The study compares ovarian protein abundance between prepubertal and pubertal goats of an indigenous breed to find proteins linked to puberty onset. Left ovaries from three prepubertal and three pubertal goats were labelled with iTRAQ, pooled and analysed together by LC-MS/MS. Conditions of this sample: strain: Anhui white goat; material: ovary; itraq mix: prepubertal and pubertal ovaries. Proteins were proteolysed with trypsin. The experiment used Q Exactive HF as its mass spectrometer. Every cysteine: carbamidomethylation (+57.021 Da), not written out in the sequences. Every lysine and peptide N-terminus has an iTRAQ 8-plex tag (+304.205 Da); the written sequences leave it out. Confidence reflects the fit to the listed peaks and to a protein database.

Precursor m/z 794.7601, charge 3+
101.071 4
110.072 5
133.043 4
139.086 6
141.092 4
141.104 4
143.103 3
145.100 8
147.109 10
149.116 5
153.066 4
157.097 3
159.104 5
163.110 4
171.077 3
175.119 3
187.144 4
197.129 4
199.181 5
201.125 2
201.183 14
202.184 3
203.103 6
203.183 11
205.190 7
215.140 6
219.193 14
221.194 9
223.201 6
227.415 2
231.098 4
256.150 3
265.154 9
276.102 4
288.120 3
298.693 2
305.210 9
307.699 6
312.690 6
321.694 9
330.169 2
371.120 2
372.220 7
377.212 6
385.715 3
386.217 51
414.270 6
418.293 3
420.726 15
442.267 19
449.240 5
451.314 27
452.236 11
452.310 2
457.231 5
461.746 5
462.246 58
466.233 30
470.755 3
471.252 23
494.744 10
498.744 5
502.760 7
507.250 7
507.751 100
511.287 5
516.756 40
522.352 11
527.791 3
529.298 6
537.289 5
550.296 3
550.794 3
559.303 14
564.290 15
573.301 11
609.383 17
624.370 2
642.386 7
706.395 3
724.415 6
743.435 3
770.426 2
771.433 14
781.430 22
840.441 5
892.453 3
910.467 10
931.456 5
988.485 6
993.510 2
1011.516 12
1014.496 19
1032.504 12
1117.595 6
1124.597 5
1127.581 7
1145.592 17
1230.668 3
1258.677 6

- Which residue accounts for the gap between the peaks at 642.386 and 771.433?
  The gap comes to 129.047. The residue that fits is glutamate (E), residue mass 129.043.

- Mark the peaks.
  451.314 -> y1 +K | 522.352 -> y2 +A | 609.383 -> y3 +S | 724.415 -> y4 +D | 781.430 -> y5 +G | 910.467 -> y6 +E | 1011.516 -> y7 +T | 1124.597 -> y8 +L | 442.267 -> b1 +H | 529.298 -> b2 +S | 265.154 -> b2 2+ | 642.386 -> b3 +L | 321.694 -> b3 2+ | 771.433 -> b4 +E | 386.217 -> b4 2+ | 931.456 -> b5 +C | 466.233 -> b5 2+ | 1032.504 -> b6 +T | 516.756 -> b6 2+ | 1145.592 -> b7 +L | 573.301 -> b7 2+ | 1258.677 -> b8 +I | 706.395 -> y4-H2O | 892.453 -> y6-H2O | 993.510 -> y7-H2O | 511.287 -> b2-H2O | 256.150 -> b2-H2O 2+ | 624.370 -> b3-H2O | 312.690 -> b3-H2O 2+ | 377.212 -> b4-H2O 2+ | 457.231 -> b5-H2O 2+ | 1014.496 -> b6-H2O | 507.751 -> b6-H2O 2+ | 1127.581 -> b7-H2O | 564.290 -> b7-H2O 2+ | 414.270 -> a1 | 743.435 -> a4 | 1117.595 -> a7 | 1230.668 -> a8 | 187.144 -> internal TL-CO | 197.129 -> internal TL-H2O | 203.103 -> internal TE-CO | 215.140 -> internal TL | 231.098 -> internal TE | 288.120 -> internal TEG | 110.072 -> imm H | 133.043 -> imm C(cam) | 305.210 -> cleaved tag

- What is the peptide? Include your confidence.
  HSLECTLILTEGDSAK
Posterior probability: 0.99

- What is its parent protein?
  DNA topoisomerase 2 (TOP2B, A0A452FGT2), residues 461 to 476; it is shared, with other genes numbering 10.

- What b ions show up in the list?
  b1, b2, b3, b4, b5, b6, b7 and b8.

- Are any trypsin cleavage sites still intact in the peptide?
  Zero missed sites.